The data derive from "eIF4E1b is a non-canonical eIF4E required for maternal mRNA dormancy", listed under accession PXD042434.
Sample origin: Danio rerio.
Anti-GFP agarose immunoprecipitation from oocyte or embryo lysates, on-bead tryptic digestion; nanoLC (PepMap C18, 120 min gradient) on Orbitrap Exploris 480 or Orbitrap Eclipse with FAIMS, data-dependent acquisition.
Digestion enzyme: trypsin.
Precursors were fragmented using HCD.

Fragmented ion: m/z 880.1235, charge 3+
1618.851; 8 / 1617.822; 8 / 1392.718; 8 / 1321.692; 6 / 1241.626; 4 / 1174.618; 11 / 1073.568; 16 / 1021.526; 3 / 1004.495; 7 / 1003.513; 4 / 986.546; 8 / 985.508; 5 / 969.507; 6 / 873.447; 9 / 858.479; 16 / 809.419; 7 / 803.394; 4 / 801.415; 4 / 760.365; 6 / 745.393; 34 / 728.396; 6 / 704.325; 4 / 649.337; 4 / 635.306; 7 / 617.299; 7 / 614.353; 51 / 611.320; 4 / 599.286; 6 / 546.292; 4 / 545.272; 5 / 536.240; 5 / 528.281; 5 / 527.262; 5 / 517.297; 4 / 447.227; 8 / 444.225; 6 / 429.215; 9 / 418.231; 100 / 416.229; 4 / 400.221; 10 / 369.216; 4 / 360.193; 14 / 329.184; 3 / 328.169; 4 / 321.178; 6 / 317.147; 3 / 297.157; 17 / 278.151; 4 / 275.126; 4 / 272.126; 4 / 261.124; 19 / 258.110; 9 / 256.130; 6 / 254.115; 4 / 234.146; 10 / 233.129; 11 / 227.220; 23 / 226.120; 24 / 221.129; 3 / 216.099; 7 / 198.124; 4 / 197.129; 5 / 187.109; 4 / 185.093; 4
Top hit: SSTPYVSVSLPQAFTSQLMPVPSSK
Match confidence: 99%
Mods: none; Formula: C118H188N28O38S; Monoisotopic mass: 2637.3360 Da; Explained intensity: 80%; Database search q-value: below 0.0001; Measured neutral mass: 2637.349 Da; Order not shown by the fragments: S1-Y5, S7-L10, P11-Q12, S24-K25
Ions assigned: {"internal PS": 185.093, "internal VS": 187.109, "internal PV": 197.129, "internal PQ-28": 198.124, "internal SQ": 216.099, "internal PQ": 226.120, "internal PY-28": 233.129, "y2": 234.146, "internal PSS-18": 254.115, "b3-18": 258.110, "internal PY": 261.124, "internal PSS": 272.126, "internal PQA": 297.157, "internal TSQ": 317.147, "y3": 321.178, "internal MPV": 328.169, "internal SQL": 329.184, "internal PYV": 360.193, "y4-18": 400.221, "y4": 418.231, "internal PQAF": 444.225, "internal PYVS": 447.227, "y5": 517.297, "y10-18^2": 528.281, "b5": 536.240, "internal PQAFT": 545.272, "internal PYVSV": 546.292, "y6": 614.353, "b6-18": 617.299, "b6": 635.306, "b7-18": 704.325, "y7": 745.393, "b8-18": 803.394, "y15^2": 809.419, "y8": 858.479, "y9-17": 969.507, "y9": 986.546, "b10-18": 1003.513, "b10": 1021.526, "y10": 1073.568, "y11": 1174.618, "y12": 1321.692, "y13": 1392.718, "y15": 1617.822}